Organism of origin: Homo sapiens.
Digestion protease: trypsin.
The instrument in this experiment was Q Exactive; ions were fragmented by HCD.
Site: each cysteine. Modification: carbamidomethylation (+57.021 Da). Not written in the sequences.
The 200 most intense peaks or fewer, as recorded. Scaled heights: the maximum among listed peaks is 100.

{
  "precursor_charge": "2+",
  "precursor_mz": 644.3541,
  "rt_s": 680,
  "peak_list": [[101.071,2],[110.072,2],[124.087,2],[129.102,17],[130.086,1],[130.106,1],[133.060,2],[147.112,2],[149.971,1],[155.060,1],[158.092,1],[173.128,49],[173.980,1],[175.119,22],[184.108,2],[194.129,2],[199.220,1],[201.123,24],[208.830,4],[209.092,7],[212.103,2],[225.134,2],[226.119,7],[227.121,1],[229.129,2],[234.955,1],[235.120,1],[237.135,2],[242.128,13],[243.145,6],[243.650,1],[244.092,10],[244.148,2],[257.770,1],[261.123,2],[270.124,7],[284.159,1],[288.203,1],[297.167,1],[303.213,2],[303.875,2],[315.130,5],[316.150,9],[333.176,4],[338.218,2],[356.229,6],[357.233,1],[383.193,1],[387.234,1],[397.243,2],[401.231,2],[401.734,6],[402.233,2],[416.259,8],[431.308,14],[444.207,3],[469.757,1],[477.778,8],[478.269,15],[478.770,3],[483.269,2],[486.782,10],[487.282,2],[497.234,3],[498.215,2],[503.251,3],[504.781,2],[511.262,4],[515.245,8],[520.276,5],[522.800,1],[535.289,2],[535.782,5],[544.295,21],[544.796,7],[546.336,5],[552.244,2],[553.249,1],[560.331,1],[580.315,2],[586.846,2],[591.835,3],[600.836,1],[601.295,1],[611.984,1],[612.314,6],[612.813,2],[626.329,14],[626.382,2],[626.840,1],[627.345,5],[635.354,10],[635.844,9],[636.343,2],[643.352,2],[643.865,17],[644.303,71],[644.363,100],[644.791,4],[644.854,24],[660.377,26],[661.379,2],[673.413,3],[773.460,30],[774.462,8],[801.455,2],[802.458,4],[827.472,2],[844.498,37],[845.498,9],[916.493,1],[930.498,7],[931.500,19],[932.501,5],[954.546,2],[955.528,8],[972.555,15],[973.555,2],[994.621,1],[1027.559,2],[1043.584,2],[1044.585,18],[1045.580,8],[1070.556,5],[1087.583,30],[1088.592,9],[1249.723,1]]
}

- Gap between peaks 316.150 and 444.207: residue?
  The interval measures 128.057 and matches glutamine (Q), residue mass 128.059.

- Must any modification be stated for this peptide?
  No.

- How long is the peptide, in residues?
  Residue count: 11.

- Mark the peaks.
  175.119	y1
303.213	y2
431.308	y3
546.336	y4
660.377	y5
773.460	y6
387.234	y6++
844.498	y7
972.555	y8
486.782	y8++
1087.583	y9
544.295	y9++
600.836	y10++
201.123	b2
316.150	b3
444.207	b4
515.245	b5
158.092	y1-NH3
827.472	y7-NH3
954.546	y8-H2O
955.528	y8-NH3
477.778	y8-H2O++
478.269	y8-NH3++
1070.556	y9-NH3
535.289	y9-H2O++
535.782	y9-NH3++
591.835	y10-H2O++
497.234	b5-H2O
498.215	b5-NH3
173.128	a2
635.354	precursor-H2O++
635.844	precursor-NH3++
244.092	int DQ
315.130	int DQA
101.071	Imm-Q
478.770	y8-NH3++ isotope
487.282	y8++ isotope
544.796	y9++ isotope
636.343	precursor-NH3++ isotope
661.379	y5 isotope
774.462	y6 isotope
845.498	y7 isotope
973.555	y8 isotope
1088.592	y9 isotope

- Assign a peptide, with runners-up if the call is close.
  SLDQAINDKKR
Probability: 0.99
Runners-up: none in contention